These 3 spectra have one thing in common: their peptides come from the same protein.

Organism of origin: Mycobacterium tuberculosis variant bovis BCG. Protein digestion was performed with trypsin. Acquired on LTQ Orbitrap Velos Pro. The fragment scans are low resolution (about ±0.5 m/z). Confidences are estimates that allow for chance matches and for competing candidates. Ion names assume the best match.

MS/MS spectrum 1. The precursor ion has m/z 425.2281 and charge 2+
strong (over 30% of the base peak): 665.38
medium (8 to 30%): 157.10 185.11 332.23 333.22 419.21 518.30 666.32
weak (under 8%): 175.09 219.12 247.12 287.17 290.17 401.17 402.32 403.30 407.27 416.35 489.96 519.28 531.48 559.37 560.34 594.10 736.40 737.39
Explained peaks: 175.09 = y1+ +R, 290.17 = y2+ +D, 419.21 = y3+ +E, 518.30 = y4+ +V, 665.38 = y5+ +F, 333.22 = y5++, 736.40 = y6+ +A, 185.11 = b2+ +LA, 332.23 = b3+ +F, 560.34 = b5+ +VE, 401.17 = y3-H2O+, 403.30 = a4+, 157.10 = y1-H2O+ or a2+, 416.35 = precursor-H2O++, 519.28 = y4+ isotope, 666.32 = y5+ isotope, 737.39 = y6+ isotope
Proposed sequence: LAFVEDR
Posterior probability: 99%

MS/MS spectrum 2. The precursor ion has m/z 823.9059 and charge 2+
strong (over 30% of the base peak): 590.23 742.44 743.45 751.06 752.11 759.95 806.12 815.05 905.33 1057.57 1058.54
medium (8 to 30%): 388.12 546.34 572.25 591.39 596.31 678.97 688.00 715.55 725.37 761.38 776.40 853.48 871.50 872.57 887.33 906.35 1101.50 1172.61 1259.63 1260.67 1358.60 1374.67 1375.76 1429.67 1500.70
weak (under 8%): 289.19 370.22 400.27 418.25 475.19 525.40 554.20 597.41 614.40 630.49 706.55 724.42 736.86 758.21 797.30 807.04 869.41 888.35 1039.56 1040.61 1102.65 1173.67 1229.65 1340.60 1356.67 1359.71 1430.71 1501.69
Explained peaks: 289.19 = y3+ +AAK, 418.25 = y4+ +E, 546.34 = y5+ +K, 742.44 = y7+ +PV, 871.50 = y8+ +E, 1057.57 = y9+ +W, 1172.61 = y10+ +D, 1259.63 = y11+ +S, 630.49 = y11++, 1374.67 = y12+ +D, 688.00 = y12++, 388.12 = b4+, 475.19 = b5+ +S, 590.23 = b6+ +D, 776.40 = b7+ +W, 905.33 = b8+ +E, 1101.50 = b10+ +PV, 1229.65 = b11+ +K, 1358.60 = b12+ +E, 1429.67 = b13+ +A, 715.55 = b13++, 1500.70 = b14+ +A, 751.06 = b14++, 400.27 = y4-H2O+, 724.42 = y7-H2O+, 725.37 = y7-NH3+, 853.48 = y8-H2O+, 1039.56 = y9-H2O+, 1356.67 = y12-H2O+, 678.97 = y12-H2O++, 370.22 = b4-H2O+, 572.25 = b6-H2O+, 758.21 = b7-H2O+, 887.33 = b8-H2O+, 1340.60 = b12-H2O+, 815.05 = precursor-H2O++, 591.39 = b6+ isotope, 743.45 = y7+ isotope, 872.57 = y8+ isotope, 906.35 = b8+ isotope, 1058.54 = y9+ isotope, 1102.65 = b10+ isotope, 1173.67 = y10+ isotope, 1260.67 = y11+ isotope, 1359.71 = b12+ isotope, 1375.76 = y12+ isotope, 1430.71 = b13+ isotope, 1501.69 = b14+ isotope
Proposed sequence: GSKDSDWEPVKEAAK
Posterior probability: 99%

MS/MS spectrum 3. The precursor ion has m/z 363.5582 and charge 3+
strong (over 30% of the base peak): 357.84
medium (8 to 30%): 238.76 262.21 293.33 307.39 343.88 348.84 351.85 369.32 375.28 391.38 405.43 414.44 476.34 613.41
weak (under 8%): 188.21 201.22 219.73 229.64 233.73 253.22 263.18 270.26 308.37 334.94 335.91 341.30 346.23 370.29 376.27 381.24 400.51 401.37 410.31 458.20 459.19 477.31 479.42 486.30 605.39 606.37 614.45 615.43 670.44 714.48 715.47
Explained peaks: 262.21 = y2+ +SR, 375.28 = y3+ +L, 188.21 = y3++, 476.34 = y4+ +T, 238.76 = y4++, 270.26 = b2+ +LR, 369.32 = b3+ +V, 233.73 = b4++ +P, 613.41 = b5+ +F, 307.39 = b5++, 714.48 = b6+ +T, 414.44 = b7++ +L, 605.39 = y5-H2O+, 351.85 = y6-H2O++, 401.37 = y7-H2O++, 479.42 = y8-H2O++, 253.22 = b2-NH3+, 348.84 = b6-H2O++, 405.43 = b7-H2O++, 370.29 = b3+ isotope, 376.27 = y3+ isotope, 477.31 = y4+ isotope, 606.37 = y5-H2O+ isotope, 614.45 = b5+ isotope, 715.47 = b6+ isotope
Proposed sequence: LRVPFTLSR
Posterior probability: 99%

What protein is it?
Type 1 encapsulin shell protein (enc, I6WZG6).

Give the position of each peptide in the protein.
LRVPFTLSR (78-86), GSKDSDWEPVKEAAK (95-109), LAFVEDR (111-117).

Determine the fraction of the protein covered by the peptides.
The covered part amounts to 31 of 265 residues (12%).